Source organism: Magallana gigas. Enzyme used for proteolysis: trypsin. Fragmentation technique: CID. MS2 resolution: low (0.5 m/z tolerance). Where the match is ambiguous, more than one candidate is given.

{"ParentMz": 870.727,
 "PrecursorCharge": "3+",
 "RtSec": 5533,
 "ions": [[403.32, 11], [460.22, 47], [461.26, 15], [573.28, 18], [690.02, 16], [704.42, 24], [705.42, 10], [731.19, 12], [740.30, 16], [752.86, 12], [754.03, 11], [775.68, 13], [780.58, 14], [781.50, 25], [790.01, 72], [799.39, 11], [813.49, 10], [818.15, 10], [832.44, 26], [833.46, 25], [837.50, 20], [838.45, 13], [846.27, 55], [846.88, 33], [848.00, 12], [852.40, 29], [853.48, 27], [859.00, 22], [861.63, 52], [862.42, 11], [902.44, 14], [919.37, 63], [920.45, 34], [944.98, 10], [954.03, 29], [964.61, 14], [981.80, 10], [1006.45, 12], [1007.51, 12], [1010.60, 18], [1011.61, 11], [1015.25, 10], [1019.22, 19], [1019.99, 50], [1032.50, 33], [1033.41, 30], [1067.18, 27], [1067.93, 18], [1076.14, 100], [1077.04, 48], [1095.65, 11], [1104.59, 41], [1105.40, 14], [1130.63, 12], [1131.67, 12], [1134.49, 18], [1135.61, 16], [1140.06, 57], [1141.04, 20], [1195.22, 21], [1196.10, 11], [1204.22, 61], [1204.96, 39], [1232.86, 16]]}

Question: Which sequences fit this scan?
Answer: LEQHC[+57.0215]AYSGGSC[+57.0215]EVISQMIGAQGK
Certainty: 99%

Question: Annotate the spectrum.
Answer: {"y4": 403.32, "y5": 460.22, "y6": 573.28, "y7": 704.42, "y8": 832.44, "y9": 919.37, "y10": 1032.50, "b13(2+)": 740.30, "b15(2+)": 846.27, "b17(2+)": 954.03, "b19(2+)": 1076.14, "b20(2+)": 1104.59, "b21(2+)": 1140.06, "b22(2+)": 1204.22, "b23(2+)": 1232.86, "b15-H2O(2+)": 837.50, "b17-H2O(2+)": 944.98, "b20-H2O(2+)": 1095.65, "b14(2+) or y22(3+)": 790.01, "b7 or y9-NH3": 902.44, "y5 iso1": 461.26, "y7 iso1": 705.42, "y9 iso1": 920.45}

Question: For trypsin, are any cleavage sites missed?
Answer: Missed cleavages: none.